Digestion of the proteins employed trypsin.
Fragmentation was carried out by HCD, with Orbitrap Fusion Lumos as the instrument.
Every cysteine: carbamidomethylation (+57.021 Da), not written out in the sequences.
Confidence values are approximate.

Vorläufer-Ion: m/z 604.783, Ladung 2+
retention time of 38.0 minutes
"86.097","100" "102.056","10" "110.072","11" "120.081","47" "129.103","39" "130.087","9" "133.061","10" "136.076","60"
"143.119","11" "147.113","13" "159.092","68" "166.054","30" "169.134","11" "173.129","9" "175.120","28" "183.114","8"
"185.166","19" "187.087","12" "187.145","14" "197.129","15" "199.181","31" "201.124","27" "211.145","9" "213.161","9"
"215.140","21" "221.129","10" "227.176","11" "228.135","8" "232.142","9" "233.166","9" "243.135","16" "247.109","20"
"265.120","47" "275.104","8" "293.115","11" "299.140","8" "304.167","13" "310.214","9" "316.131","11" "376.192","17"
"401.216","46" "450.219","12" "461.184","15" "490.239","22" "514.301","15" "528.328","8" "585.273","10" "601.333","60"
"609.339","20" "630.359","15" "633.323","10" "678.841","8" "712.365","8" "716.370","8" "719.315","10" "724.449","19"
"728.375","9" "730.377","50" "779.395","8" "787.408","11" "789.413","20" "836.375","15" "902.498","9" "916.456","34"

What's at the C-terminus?
Arginine (R).

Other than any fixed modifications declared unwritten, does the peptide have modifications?
Modifications to report: none.

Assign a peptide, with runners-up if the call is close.
EYWESLPER [near certain]

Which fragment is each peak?
86.097 = L/I immonium; 159.092 = W immonium; 136.076 = Y immonium; 601.333 = y5; 730.377 = y6; 265.120 = a2; 401.216 = y3; 916.456 = y7; 175.120 = y1; 201.124 = SL internal; 514.301 = y4; 461.184 = b3-H2O; 304.167 = y2; 450.219 = y7-NH3++; 316.131 = WE internal; 293.115 = b2; 102.056 = a1; 173.129 = SL-CO internal; 211.145 = LP internal; 183.114 = SL-H2O internal; 275.104 = b2-H2O; 712.365 = y6-H2O

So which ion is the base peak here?
m/z 86.097, ion L/I immonium, the immonium ion of leucine or isoleucine.

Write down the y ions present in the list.
y1, y2, y3, y4, y5, y6 and y7.

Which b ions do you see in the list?
b2.

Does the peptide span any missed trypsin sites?
Zero missed sites.